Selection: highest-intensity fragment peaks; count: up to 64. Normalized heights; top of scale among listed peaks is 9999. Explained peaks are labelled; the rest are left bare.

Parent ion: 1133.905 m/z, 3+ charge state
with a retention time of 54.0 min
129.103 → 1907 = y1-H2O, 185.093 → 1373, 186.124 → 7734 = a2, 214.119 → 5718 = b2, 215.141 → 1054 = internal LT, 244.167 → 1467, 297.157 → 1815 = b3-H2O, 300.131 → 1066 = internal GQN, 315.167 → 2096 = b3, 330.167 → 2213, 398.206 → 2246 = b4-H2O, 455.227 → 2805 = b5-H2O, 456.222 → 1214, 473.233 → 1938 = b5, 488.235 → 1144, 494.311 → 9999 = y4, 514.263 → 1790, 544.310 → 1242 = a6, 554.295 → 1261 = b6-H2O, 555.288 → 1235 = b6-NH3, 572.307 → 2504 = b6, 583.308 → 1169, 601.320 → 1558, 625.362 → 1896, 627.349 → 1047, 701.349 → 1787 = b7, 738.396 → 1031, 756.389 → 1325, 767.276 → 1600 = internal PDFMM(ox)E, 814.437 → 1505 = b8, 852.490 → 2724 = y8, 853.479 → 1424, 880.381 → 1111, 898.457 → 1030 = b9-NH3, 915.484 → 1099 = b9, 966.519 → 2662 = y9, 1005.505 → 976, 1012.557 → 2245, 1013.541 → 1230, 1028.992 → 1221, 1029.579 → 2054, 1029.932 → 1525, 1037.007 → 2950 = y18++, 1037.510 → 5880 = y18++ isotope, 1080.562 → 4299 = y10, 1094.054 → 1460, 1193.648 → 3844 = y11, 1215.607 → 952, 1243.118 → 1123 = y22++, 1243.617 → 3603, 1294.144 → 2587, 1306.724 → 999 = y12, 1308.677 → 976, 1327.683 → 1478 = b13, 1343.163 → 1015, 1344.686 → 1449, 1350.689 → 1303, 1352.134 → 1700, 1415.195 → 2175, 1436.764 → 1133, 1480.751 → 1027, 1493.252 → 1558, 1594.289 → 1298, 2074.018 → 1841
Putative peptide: NVTTGVELTGQNLPDFMM(ox)EILNNGGLMPHLK
Certainty: tentative
Alternative assignments: NVTTGVELTGQNLPDFM(ox)MEILNNGGLMPHLK, tentative
The site of the modification is ambiguous.
Protein: 3-isopropylmalate dehydratase small subunit (leuD, Q6M0Y2)
Position in protein: 131-161
Organism: Methanococcus maripaludis
Observed mass: 3398.693 Da

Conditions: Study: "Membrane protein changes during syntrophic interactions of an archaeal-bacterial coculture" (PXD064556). Species in the dataset: Nitratidesulfovibrio vulgaris str. Hildenborough and Methanococcus maripaludis S2. Recorded for this sample: treatment: monoculture; material: whole cells; medium: CCMA medium, anaerobic, 37 °C; time: stationary phase. Proteins were subjected to digestion with trypsin. The instrument in this experiment was Orbitrap Exploris 480; ions were fragmented by HCD.